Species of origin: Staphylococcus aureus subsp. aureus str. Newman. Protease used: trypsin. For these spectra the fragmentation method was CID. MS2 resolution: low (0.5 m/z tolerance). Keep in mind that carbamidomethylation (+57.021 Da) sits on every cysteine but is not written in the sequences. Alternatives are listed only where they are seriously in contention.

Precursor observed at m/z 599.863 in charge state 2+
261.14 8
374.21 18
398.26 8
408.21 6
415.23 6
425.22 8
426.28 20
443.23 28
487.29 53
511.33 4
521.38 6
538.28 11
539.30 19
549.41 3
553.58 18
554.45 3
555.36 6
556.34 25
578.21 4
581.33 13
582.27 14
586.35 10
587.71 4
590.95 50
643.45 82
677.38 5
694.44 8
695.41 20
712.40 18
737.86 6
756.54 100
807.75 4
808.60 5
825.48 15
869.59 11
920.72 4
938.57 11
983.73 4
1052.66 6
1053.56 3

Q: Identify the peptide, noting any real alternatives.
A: AGSNILGVILNK
Probability correct: 99%
Not ruled out: -

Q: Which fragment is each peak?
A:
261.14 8 y2
374.21 18 y3
398.26 8 ?
408.21 6 ?
415.23 6 a5
425.22 8 b5-H2O
426.28 20 b5-NH3
443.23 28 b5
487.29 53 y4
511.33 4 ?
521.38 6 ?
538.28 11 b6-H2O
539.30 19 b6-NH3
549.41 3 ?
553.58 18 ?
554.45 3 ?
555.36 6 y11-H2O^2
556.34 25 b6
578.21 4 ?
581.33 13 ?
582.27 14 ?
586.35 10 y5
587.71 4 ?
590.95 50 precursor-H2O^2
643.45 82 y6
677.38 5 ?
694.44 8 b8-H2O
695.41 20 b8-NH3
712.40 18 b8
737.86 6 ?
756.54 100 y7
807.75 4 ?
808.60 5 b9-NH3
825.48 15 b9
869.59 11 y8
920.72 4 ?
938.57 11 b10
983.73 4 y9
1052.66 6 ?
1053.56 3 ?

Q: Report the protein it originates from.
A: non-specific protein-tyrosine kinase (capB, A0A0H3K5M2), residues 204 to 215.

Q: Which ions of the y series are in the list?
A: y2, y3, y4, y5, y6, y7, y8 and y9.